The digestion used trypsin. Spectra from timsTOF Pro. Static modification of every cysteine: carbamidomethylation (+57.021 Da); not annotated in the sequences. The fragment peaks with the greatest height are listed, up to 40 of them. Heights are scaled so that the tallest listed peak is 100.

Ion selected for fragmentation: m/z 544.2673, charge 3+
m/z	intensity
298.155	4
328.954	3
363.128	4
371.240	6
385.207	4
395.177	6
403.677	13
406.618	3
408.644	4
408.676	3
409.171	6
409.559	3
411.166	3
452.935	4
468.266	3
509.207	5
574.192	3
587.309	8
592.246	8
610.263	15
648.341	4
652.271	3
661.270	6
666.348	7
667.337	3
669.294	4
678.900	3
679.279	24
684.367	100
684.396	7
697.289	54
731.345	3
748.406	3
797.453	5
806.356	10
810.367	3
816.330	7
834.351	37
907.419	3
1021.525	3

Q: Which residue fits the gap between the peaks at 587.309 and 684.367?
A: A difference of 97.058 is observed; it matches proline (P), residue mass 97.053.

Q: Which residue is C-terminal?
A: R = arginine.

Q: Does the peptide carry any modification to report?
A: No modifications to list.

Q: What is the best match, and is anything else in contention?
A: {"HGGEQTSHIPSEVPR": "99%"}

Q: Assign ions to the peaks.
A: 371.240 -> y3, 408.676 -> b8-18^2, 409.171 -> b8-17^2, 509.207 -> b5, 587.309 -> y5, 592.246 -> b6-18, 610.263 -> b6, 666.348 -> y6-18, 667.337 -> y6-17, 669.294 -> a7, 679.279 -> b7-18, 684.367 -> y6, 697.289 -> b7, 797.453 -> y7, 806.356 -> a8, 816.330 -> b8-18, 834.351 -> b8, 1021.525 -> y9

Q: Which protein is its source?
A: Complement C3 (LOC106605128, A0ABM3ETF7, Salmo salar), residues 955 to 969; it is shared, with other genes numbering 2.

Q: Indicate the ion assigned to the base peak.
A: m/z: 684.367 | Ion: y6 | Description: the last 6 residues (PSEVPR), charge 1+

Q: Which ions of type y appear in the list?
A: y3, y5, y6, y7 and y9.

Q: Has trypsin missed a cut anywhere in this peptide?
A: None present.